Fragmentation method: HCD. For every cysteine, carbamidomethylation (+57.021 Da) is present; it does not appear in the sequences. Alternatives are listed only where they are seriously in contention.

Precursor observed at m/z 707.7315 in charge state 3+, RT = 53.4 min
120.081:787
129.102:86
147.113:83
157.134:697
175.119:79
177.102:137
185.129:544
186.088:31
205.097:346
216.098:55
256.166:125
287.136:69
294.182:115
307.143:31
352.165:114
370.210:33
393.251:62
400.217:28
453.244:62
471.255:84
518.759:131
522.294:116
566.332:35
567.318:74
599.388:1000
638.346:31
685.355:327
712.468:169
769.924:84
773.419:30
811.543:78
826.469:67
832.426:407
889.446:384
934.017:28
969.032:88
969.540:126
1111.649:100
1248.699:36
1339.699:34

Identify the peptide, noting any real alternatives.
ALANTLAFAHGNEVIPTIIR
Confidence in the match: 0.99

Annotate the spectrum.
{"599.388": "y5", "120.081": "imm F", "157.134": "a2", "185.129": "b2", "712.468": "y6", "969.540": "y18++ isotope", "256.166": "b3", "1111.649": "y10", "969.032": "y18++", "471.255": "b5", "175.119": "y1", "811.543": "y7", "567.318": "b6-NH3", "287.136": "internal-ANT", "453.244": "b5-H2O", "216.098": "internal-NT", "1248.699": "y11", "566.332": "b6-H2O", "370.210": "b4", "186.088": "internal-AN", "638.346": "b7-NH3", "400.217": "internal-LANT"}

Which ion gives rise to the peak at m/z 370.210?
At m/z 370.210 the ion is b4, which denotes the first 4 residues (ALAN), charge 1+.